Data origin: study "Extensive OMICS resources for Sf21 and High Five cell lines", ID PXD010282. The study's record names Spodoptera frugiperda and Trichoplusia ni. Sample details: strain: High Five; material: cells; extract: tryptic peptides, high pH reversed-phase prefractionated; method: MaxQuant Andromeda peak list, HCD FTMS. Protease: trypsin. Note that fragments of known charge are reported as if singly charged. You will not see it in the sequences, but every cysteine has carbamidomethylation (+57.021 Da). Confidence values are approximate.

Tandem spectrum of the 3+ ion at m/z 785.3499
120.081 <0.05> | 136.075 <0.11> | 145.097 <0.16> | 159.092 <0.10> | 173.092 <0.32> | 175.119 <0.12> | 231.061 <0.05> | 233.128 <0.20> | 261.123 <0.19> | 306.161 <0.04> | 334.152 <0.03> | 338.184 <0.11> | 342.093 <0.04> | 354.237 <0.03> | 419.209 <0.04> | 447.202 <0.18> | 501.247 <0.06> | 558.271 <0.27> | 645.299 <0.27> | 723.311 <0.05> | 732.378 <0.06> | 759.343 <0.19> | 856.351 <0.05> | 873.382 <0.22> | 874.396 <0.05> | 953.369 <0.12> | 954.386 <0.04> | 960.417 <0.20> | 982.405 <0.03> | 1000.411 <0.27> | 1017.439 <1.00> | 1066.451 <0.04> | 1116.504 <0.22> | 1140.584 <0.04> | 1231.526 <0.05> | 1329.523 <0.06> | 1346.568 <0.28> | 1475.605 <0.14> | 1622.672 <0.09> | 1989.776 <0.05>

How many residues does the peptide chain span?
Its length is 20 residues.

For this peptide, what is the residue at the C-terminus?
R, arginine.

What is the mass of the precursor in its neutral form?
2353.028 Da = 3 × (m/z − 1.00728).

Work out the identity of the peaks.
175.12 -> y1 +R | 338.18 -> y2 +Y | 501.25 -> y3 +Y | 558.27 -> y4 +G | 645.30 -> y5 +S | 759.34 -> y6 +N | 873.38 -> y7 +N | 960.42 -> y8 +S | 1017.44 -> y9 +G | 1116.50 -> y10 +V | 1231.53 -> y11 +D | 1346.57 -> y12 +N[Deamidated] | 1475.61 -> y13 +E | 1622.67 -> y14 +F | 173.09 -> b2 +TA | 732.38 -> b6 | 856.35 -> y7-NH3 | 1000.41 -> y9-NH3 | 1329.52 -> y12-NH3 | 145.10 -> a2 | 231.06 -> N[Deamidated]D internal | 233.13 -> PY-CO internal | 261.12 -> PY internal | 306.16 -> WF-CO internal | 334.15 -> WF internal | 447.20 -> PYW internal | 723.31 -> PYWFE internal | 120.08 -> immonium F | 136.08 -> immonium Y | 159.09 -> immonium W

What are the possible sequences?
TALPYWFEN[Deamidated]DVGSNNSGYYR, probability 98%

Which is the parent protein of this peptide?
ubiquitinyl hydrolase 1 (LOC113503276, A0A7E5WJG2, Trichoplusia ni), residues 565 to 584.

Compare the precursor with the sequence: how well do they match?
The error is -0.4 ppm relative to the theoretical m/z of 785.3502.

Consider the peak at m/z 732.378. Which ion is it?
m/z 732.378 = b6; the first 6 residues (TALPYW), charge 1+.